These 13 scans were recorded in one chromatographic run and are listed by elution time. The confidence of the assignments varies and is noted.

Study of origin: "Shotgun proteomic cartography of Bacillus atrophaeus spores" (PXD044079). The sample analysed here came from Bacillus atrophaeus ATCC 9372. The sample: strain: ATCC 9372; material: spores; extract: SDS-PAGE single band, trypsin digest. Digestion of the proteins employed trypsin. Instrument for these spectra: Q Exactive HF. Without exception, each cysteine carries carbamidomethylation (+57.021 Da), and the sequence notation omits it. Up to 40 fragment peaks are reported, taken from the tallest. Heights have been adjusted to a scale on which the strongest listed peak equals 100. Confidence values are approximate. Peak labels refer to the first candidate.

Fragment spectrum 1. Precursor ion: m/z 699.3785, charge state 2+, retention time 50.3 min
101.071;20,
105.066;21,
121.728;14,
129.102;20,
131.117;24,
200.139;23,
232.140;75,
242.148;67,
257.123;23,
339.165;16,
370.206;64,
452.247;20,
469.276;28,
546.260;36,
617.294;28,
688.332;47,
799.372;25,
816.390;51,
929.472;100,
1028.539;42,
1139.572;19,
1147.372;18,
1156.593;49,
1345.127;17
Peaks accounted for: 101.07 [Q immonium]; 232.14 [y2]; 242.15 [b2]; 257.12 [internal QQ]; 370.21 [b3]; 452.25 [b4-NH3]; 469.28 [b4]; 546.26 [y5]; 617.29 [y6]; 688.33 [y7]; 799.37 [y8-NH3]; 816.39 [y8]; 929.47 [y9]; 1028.54 [y10]; 1139.57 [y11-NH3]; 1156.59 [y11]
Assignment: IQQVIQAAAQN[+0.9840]GR
Estimated confidence: near certain
Other possibilities: none
Mods: deamidation on N11

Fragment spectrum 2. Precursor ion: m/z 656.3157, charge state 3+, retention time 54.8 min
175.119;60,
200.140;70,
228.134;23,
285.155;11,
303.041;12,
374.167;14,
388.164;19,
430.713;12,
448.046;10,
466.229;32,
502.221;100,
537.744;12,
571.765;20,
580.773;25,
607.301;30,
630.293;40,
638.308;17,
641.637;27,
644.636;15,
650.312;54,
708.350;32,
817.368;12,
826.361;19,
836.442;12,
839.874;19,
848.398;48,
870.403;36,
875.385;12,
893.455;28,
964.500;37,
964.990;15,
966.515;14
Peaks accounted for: 175.12 [y1]; 200.14 [a2]; 228.13 [b2]; 285.16 [b3]; 502.22 [b9(2+)]; 537.74 [b10(2+)]; 607.30 [y5]; 630.29 [b12(2+)]; 650.31 [precursor-H2O(3+)]; 708.35 [y6]; 836.44 [y7]; 870.40 [y16(2+)]; 893.46 [y8]; 964.50 [y9]
Assignment: NIGIMAHIDAGKTTTTER plus a calcium ion in place of two protons (+37.947 Da), site not determined
Estimated confidence: toss-up
Other possibilities: none

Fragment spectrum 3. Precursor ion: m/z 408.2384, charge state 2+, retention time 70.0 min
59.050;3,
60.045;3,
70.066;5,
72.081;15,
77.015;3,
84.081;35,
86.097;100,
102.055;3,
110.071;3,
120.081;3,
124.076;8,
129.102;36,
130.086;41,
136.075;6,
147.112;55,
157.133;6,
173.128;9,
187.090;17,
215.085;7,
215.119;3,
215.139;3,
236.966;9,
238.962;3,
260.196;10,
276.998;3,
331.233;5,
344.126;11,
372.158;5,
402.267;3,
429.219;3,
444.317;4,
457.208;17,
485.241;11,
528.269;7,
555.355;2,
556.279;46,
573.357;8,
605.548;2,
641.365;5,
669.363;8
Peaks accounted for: 84.08 [K-NH3 immonium]; 86.10 [L/I immonium]; 129.10 [y1-H2O]; 130.09 [y1-NH3]; 147.11 [y1]; 260.20 [y2]; 331.23 [y3]; 372.16 [b3]; 444.32 [y4]; 485.24 [b4]; 556.28 [b5]; 641.37 [a6]; 669.36 [b6]
Assignment: M[+15.9949]LE[-18.0106]LAIK
Estimated confidence: toss-up
Other possibilities: none

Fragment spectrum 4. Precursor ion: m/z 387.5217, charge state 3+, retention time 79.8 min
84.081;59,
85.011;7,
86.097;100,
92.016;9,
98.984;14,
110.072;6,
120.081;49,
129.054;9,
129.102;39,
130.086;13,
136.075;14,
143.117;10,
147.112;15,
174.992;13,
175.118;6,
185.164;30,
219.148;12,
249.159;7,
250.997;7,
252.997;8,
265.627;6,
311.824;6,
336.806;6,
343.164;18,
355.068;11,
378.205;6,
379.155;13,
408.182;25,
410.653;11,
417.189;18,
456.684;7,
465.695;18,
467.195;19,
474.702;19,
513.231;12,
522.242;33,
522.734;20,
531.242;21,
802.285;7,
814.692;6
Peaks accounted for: 84.08 [K-NH3 immonium]; 86.10 [L/I immonium]; 129.10 [y1-H2O]; 130.09 [y1-NH3]; 136.08 [Y immonium]; 147.11 [y1]; 185.16 [a2]; 408.18 [y7-H2O(2+)]; 417.19 [y7(2+)]; 465.70 [y8-H2O(2+)]; 474.70 [y8(2+)]; 522.24 [y9-H2O(2+)]; 522.73 [y9-NH3(2+)]; 531.24 [y9(2+)]
Assignment: VLDYIDSGIK and a calcium ion in place of two protons (+37.947 Da), position not fixed by the fragments
Estimated confidence: toss-up
Other possibilities: none

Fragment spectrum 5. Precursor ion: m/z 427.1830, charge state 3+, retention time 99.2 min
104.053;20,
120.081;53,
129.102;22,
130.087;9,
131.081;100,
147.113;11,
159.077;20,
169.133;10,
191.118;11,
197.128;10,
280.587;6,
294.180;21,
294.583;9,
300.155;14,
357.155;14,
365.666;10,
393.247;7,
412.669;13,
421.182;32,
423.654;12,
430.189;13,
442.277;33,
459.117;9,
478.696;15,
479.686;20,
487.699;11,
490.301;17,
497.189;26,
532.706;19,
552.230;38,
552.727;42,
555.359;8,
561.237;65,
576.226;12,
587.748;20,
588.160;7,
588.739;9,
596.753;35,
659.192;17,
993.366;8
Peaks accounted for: 104.05 [M immonium]; 120.08 [F immonium]; 129.10 [y1-H2O]; 130.09 [y1-NH3]; 131.08 [a2]; 147.11 [y1]; 159.08 [b2]; 197.13 [y3(2+)]; 294.18 [y2]; 393.25 [y3]; 421.18 [precursor-H2O(3+)]; 430.19 [y7(2+)]; 478.70 [y8-H2O(2+)]; 487.70 [y8(2+)]; 490.30 [y4]; 552.23 [y9-H2O(2+)]; 552.73 [y9-NH3(2+)]; 561.24 [y9(2+)]; 587.75 [y10-H2O(2+)]; 588.16 [b5]; 596.75 [y10(2+)]; 659.19 [b6]
Assignment: SAFDEAMPVFK + a calcium ion in place of two protons (+37.947 Da) (site open)
Estimated confidence: very likely
Other possibilities: none

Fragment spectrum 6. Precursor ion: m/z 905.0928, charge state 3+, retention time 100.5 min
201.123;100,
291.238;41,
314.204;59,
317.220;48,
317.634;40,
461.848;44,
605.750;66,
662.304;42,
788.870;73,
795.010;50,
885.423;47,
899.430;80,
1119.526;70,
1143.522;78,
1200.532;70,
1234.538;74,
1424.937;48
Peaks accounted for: 201.12 [b2]; 314.20 [b3]; 317.22 [y3]; 899.43 [precursor-NH3(3+)]; 1119.53 [y10]; 1143.52 [y20(2+)]; 1200.53 [y21(2+)]; 1234.54 [b22(2+)]
Assignment: SIINPFNQEEIATVSEGEREDAVK + a calcium ion in place of two protons (+37.947 Da) (site open)
Estimated confidence: toss-up
Other possibilities: none

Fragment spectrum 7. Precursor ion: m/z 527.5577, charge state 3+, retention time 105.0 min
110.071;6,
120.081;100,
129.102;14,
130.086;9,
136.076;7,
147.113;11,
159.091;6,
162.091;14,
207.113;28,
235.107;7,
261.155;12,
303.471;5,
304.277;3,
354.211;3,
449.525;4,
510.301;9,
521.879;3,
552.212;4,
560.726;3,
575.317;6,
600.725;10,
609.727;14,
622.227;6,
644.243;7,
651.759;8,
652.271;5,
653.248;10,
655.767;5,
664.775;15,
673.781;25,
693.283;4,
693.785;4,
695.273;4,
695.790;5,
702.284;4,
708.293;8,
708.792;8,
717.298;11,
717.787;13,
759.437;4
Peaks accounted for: 120.08 [F immonium]; 129.10 [y1-H2O]; 130.09 [y1-NH3]; 136.08 [Y immonium]; 147.11 [y1]; 159.09 [W immonium]; 207.11 [a2]; 235.11 [b2]; 449.53 [y10(3+)]; 521.88 [precursor-NH3(3+)]; 664.78 [y10-H2O(2+)]; 673.78 [y10(2+)]; 708.29 [y11-H2O(2+)]; 708.79 [y11-H2O(2+) M+1]; 717.30 [y11(2+)]
Assignment: FSPENWYETIEK, carrying a calcium ion in place of two protons (+37.947 Da) at an undetermined site
Estimated confidence: toss-up
Other possibilities: none

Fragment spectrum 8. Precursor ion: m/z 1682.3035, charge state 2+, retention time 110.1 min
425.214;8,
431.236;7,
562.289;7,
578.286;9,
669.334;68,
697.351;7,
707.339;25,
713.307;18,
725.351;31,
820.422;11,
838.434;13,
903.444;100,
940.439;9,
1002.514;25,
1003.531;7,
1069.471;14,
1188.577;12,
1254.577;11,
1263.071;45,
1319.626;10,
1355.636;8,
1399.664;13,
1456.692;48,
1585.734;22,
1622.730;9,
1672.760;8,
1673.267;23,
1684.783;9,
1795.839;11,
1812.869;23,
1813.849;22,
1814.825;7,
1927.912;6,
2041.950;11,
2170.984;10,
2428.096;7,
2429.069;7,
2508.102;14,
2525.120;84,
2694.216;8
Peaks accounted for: 425.21 [y3]; 431.24 [internal VPHP]; 669.33 [y5]; 697.35 [a6]; 707.34 [b6-H2O]; 725.35 [b6]; 820.42 [b7-H2O]; 838.43 [b7]; 903.44 [y7]; 1002.51 [y8]; 1188.58 [y10]; 1254.58 [y23-NH3(2+)]; 1263.07 [y23(2+)]; 1319.63 [y24(2+)]; 1399.66 [y12]; 1456.69 [y13]; 1585.73 [y14]; 1673.27 [precursor-NH3(2+)]; 1684.78 [y15]; 1795.84 [y16-NH3]; 1812.87 [y16]; 1927.91 [y17]; 2041.95 [y18]; 2170.98 [y19]; 2428.10 [y22]; 2508.10 [y23-NH3]; 2525.12 [y23]; 2694.22 [b25]
Assignment: YIFETALPGSLENDQVEGPNGEVPHPFSYR at M+1
Estimated confidence: near certain
Other possibilities: none
Mods: none; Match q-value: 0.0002

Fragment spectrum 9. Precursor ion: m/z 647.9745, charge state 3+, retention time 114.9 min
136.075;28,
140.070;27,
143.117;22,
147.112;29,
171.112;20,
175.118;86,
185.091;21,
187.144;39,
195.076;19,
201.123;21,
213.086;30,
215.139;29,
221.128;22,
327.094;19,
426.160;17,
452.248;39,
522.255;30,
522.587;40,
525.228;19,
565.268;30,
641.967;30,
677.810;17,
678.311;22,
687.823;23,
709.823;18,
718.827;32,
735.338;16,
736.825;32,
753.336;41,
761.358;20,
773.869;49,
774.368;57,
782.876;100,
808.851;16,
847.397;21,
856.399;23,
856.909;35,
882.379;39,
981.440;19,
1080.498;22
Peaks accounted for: 147.11 [y1]; 213.09 [b2-H2O]; 452.25 [y4]; 522.26 [y13(3+)]; 522.59 [y13(3+) M+1]; 641.97 [precursor-H2O(3+)]; 677.81 [y11(2+)]; 678.31 [y11(2+) M+1]; 736.83 [b12-H2O(2+)]; 773.87 [y13-H2O(2+)]; 774.37 [y13-NH3(2+)]; 782.88 [y13(2+)]; 847.40 [y14-H2O(2+)]; 856.40 [y14(2+)]
Assignment: ETFPIALLHWEDFGTK plus a calcium ion in place of two protons (+37.947 Da), site not determined
Estimated confidence: toss-up
Other possibilities: none

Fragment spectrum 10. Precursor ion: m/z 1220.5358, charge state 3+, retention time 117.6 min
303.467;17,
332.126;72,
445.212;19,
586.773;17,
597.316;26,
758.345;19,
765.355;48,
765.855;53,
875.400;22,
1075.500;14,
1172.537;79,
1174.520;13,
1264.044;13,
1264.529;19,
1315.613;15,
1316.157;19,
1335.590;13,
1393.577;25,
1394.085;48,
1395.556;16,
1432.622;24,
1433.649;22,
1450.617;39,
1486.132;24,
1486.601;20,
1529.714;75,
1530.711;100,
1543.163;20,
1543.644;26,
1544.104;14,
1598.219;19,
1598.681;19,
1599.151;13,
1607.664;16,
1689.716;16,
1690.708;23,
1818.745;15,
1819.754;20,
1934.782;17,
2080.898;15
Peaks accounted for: 332.13 [b3]; 445.21 [b4]; 586.77 [y9(2+)]; 597.32 [y4]; 758.35 [b7]; 765.36 [y12(2+)]; 765.86 [y12(2+) M+1]; 875.40 [y6]; 1075.50 [y8]; 1172.54 [y9]; 1264.04 [y20(2+)]; 1335.59 [y10]; 1393.58 [y23(2+)]; 1394.09 [y23(2+) M+1]; 1529.71 [y12]; 1530.71 [y12 M+1]; 1689.72 [y13]; 1690.71 [y13 M+1]; 2080.90 [y16]
Assignment: AMEIQNALGSDIMMAFDECPPYPAEYDYMKR at M+3
Estimated confidence: very likely
Other possibilities: none
Mods: only the fixed ones; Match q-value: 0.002

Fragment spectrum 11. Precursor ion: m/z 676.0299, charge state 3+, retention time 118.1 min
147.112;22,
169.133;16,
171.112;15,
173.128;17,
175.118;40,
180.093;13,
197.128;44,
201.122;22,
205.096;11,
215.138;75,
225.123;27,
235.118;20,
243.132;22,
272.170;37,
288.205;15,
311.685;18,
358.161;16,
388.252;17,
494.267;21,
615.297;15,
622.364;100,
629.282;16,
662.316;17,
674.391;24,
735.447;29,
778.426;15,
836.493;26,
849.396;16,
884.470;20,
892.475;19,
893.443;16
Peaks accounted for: 147.11 [y1]; 215.14 [a2]; 225.12 [b2-H2O]; 235.12 [internal PH]; 243.13 [b2]; 311.69 [y5(2+)]; 358.16 [b3]; 388.25 [y3]; 622.36 [y5]; 735.45 [y6]; 778.43 [y13(2+)]; 836.49 [y7]; 849.40 [b7]; 892.48 [y15(2+)]
Assignment: ELDLEQVVELTLPHLQK with a sodium ion in place of a proton (+21.982 Da) (unlocalised)
Estimated confidence: very likely
Other possibilities: none

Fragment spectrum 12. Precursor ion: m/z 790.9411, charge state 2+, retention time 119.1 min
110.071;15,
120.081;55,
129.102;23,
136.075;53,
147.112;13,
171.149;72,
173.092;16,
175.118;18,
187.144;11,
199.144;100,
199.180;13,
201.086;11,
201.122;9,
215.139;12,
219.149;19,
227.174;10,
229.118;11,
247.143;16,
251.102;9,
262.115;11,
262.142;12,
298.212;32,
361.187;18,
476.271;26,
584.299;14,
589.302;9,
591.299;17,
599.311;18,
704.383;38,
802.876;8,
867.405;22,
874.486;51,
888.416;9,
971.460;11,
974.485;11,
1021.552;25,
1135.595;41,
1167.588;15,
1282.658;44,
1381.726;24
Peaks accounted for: 120.08 [F immonium]; 129.10 [y1-H2O]; 147.11 [y1]; 171.15 [a2]; 187.14 [internal TL-CO]; 199.14 [b2]; 199.18 [internal IL-CO]; 201.12 [internal LD-CO]; 215.14 [internal TL]; 219.15 [internal VF-CO]; 227.17 [internal IL]; 229.12 [internal LD]; 247.14 [internal VF]; 262.14 [y2]; 298.21 [b3]; 361.19 [internal VFN]; 476.27 [y4]; 591.30 [y5]; 704.38 [y6]; 874.49 [y8]; 1021.55 [y9]; 1135.60 [y10]; 1282.66 [y11]; 1381.73 [y12]
Assignment: VVVFNFGILDTLDK at M+1
Estimated confidence: near certain
Other possibilities: none
Mods: none; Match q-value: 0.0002

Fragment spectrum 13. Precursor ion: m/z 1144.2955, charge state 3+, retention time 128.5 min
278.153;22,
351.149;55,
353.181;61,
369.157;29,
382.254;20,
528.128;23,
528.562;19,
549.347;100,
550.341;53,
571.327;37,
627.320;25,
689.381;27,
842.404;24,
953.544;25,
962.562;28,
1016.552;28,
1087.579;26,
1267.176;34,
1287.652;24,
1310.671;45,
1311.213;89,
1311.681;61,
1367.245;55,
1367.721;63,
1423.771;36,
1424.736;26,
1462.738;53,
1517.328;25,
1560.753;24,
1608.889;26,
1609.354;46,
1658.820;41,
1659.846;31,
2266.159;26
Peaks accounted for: 689.38 [y6]; 1016.55 [y9]; 1087.58 [y10]; 1267.18 [y23(2+)]; 1287.65 [y12]; 1310.67 [y24(2+)]; 1367.25 [y25(2+)]; 1423.77 [y26(2+)]; 1608.89 [y30(2+)]; 1658.82 [y15]
Assignment: VNPSSVLLSGVLLLEHLGWQEAADLVVQSVEK at M+1
Estimated confidence: very likely
Other possibilities: none
Mods: none; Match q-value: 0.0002